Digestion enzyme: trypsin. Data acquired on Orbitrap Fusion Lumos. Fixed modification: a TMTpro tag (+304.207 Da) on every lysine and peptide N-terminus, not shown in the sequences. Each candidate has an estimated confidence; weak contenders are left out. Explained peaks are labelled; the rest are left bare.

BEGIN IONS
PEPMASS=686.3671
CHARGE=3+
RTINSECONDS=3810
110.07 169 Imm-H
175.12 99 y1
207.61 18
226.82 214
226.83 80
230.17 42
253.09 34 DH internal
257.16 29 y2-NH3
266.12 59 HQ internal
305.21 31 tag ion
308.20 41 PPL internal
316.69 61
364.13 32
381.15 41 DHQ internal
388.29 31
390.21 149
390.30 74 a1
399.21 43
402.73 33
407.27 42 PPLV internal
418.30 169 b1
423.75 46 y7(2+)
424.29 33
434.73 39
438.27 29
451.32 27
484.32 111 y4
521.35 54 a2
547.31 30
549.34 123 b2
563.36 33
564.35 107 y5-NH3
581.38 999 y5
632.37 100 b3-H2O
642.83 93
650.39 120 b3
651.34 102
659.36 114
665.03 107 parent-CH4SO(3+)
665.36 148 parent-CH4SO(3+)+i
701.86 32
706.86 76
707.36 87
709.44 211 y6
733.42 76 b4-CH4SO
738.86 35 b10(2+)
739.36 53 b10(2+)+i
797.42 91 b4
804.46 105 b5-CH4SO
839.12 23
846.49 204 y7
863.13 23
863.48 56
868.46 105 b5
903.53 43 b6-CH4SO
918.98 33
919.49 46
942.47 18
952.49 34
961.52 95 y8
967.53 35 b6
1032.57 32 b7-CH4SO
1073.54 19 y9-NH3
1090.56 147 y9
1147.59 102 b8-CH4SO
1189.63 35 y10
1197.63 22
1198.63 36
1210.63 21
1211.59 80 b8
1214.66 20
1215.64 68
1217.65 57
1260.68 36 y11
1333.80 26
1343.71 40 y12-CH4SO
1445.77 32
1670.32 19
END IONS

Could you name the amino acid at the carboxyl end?
Arginine, R.

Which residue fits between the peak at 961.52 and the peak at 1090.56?
Gap of 129.04 observed, consistent with residue mass 129.04 for glutamate (E).

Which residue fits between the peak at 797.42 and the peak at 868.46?
Observed difference: 71.04. Matching residue: alanine (A). Residue mass: 71.04.

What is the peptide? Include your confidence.
IMTM[+15.9949]AVEDHQPPLVR
ID confidence: confident, 99%